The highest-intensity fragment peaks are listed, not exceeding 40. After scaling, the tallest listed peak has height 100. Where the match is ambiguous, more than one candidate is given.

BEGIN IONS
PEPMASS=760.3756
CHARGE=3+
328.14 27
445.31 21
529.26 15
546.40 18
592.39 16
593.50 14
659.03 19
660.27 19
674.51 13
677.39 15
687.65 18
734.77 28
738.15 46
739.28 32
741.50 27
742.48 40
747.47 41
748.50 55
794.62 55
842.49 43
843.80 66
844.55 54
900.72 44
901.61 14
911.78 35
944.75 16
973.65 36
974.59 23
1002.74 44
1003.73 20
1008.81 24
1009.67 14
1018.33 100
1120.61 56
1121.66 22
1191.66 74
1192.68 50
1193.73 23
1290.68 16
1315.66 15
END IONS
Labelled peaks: y8++ 529.26, y12++ 687.65, y13++ 738.15, y14++ 794.62, y15++ 843.80, y16++ 900.72, y18++ 1002.74, b6-H2O 674.51
Candidate: QFGFIVLTTSAGIM[Carbamidomethyl]DHEEAR
Estimated probability: 0.25
Measured neutral mass: 2278.105 Da

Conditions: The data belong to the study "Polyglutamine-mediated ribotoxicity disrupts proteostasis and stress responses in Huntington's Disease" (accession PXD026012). Organisms in this study: Homo sapiens and Mus musculus. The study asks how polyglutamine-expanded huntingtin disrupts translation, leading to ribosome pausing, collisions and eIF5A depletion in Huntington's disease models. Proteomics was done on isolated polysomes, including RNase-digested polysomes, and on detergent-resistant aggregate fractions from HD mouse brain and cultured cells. Sample conditions: method: CID, ion trap MS/MS peak list (MaxQuant). Digestion enzyme: trypsin. Fragments were measured at unit resolution, so match them within 0.5 m/z.